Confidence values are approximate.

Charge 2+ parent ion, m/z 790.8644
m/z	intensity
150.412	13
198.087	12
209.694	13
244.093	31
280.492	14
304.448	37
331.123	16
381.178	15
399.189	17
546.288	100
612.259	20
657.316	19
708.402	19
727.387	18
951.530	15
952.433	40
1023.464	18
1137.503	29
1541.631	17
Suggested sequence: QDSINAYNEPNSTK
Probability correct: 90%
PTMs: none | Molecular formula: C65H101N19O27 | Calculated monoisotopic mass: 1579.7114 Da | Precursor mass error: +1.8 ppm | Cleavages seen: 6 of 13 | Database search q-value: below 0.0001 | Organism: Homo sapiens | Measured neutral mass: 1579.714 Da | Order not fixed by the main ion series: Q1-D2, Y7-E9, P10-K14
Fragment annotation:
mz,ion
546.29,y5
952.43,y8
244.09,b2
1137.50,y10
612.26,b6-NH3
657.32,y6-H2O
1023.46,y9
331.12,b3

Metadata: Biological source: Homo sapiens. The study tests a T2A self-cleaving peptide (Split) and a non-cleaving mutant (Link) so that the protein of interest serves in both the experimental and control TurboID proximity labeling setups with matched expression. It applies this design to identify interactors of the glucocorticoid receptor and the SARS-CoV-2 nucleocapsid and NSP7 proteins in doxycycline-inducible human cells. Experimental condition: material: cells; extract: streptavidin pull-down of biotinylated proteins. Digestion was done with trypsin. These spectra were measured on Q Exactive HF. The peak lists were processed by MaxQuant, which moves fragments of known charge to their 1+ m/z.